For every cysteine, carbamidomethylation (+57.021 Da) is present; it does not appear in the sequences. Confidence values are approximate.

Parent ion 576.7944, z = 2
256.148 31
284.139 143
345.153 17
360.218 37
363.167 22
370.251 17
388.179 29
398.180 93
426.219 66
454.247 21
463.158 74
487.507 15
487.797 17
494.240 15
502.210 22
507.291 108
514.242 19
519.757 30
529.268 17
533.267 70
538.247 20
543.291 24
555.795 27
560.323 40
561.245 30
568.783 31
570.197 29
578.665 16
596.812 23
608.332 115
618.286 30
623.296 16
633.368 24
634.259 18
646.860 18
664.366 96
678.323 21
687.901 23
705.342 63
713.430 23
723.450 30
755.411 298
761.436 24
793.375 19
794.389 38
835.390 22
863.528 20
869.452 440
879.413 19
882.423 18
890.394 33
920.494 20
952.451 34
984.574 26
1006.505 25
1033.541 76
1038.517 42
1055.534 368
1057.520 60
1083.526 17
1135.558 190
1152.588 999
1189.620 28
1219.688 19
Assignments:
360.218	y3 +NVK
507.291	y4 +F
608.332	y5 +T
755.411	y6 +F
869.452	y7 +N
1055.534	y8 +W
284.139	b2 +PW
398.180	b3 +N
793.375	b6 +FTF
426.219	y7-18^2+
1038.517	y8-17
519.757	y8-17^2+
890.394	b7-17
256.148	a2
1152.588	precursor
345.153	internal NFT-18
363.167	internal NFT
Suggested sequence: PWNFTFNVK
Match probability: 99%
Calculated mass: 1151.5764 Da; Precursor mass error: -1.8 ppm; Matched intensity: 65%; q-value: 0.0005; Protein's organism: Homo sapiens; Peptide ends: one end was not made by the enzyme

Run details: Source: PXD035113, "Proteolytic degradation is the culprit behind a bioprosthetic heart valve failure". The sample was sourced from Homo sapiens. Enzyme used for proteolysis: trypsin. Measured on maXis.